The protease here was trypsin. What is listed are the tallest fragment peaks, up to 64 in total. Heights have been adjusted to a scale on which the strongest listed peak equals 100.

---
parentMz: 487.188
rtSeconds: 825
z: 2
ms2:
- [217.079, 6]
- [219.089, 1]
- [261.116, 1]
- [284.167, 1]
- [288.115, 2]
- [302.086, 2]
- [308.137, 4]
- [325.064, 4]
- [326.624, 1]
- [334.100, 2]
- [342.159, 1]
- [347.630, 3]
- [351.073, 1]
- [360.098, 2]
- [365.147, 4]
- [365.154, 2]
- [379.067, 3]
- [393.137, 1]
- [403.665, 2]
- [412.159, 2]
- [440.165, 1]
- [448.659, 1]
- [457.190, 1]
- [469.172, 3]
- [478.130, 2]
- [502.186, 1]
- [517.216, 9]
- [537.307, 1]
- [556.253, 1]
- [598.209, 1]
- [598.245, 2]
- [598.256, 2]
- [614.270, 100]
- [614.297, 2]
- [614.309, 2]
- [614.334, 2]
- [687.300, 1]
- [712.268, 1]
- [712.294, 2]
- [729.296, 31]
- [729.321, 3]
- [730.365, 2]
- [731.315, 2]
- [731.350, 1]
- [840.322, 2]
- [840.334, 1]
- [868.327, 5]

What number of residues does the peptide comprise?
It has 7 residues.

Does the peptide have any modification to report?
Yes, namely phosphorylation on Y5.

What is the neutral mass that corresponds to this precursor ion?
The expression (m/z − 1.00728) × 2 evaluates to 972.361 Da.

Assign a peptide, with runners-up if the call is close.
DEDPY[Phospho]VR
Certainty: 95%

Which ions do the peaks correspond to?
* 517.22 = y3+ +Y[Phospho]VR
* 614.27 = y4+ +P
* 729.30 = y5+ +D
* 365.15 = y5++
* 360.10 = b3+ +DED
* 712.27 = y5-NH3+
* 840.33 = y6-H2O+
* 217.08 = a2+

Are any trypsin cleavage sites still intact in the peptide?
Count: 0.

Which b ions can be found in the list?
b3.